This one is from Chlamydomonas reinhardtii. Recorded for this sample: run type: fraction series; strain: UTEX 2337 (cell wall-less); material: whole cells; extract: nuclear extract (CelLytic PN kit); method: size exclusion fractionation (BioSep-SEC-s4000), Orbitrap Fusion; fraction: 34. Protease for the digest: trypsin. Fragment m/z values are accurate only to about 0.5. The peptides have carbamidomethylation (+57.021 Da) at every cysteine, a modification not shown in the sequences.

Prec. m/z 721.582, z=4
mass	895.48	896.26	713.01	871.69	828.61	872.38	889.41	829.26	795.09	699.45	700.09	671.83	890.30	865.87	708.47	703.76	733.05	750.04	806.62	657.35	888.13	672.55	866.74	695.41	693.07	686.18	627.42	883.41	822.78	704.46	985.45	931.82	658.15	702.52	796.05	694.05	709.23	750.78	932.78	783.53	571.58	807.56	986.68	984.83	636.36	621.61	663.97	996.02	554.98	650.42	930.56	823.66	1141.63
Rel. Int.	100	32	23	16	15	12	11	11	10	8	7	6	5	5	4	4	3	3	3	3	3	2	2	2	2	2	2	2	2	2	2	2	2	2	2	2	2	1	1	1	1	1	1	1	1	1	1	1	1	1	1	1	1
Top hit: AQAETGEVKGHYLNATAGTCEEMMKR selected as M+1 (90%)
Elemental formula: C118H192N36O42S3
Calculated mass: 2881.3157 Da
Intensity explained: 47%
Source protein: Ribulose bisphosphate carboxylase large chain (rbcL, P00877)
Residues: 228-253
Organism: Chlamydomonas reinhardtii
Neutral mass: 2882.299 Da (M+1 peak)
Order taken from the database: A1-Q2, A3-E4, G6-H11, L13-R26
Fragment annotation: 895.48 (y24^3+) | 871.69 (b17^2+ or y23^3+) | 828.61 (y22^3+) | 889.41 (y24-18^3+ or y24-17^3+) | 795.09 (y21^3+) | 806.62 (y14^2+) | 888.13 (y15^2+)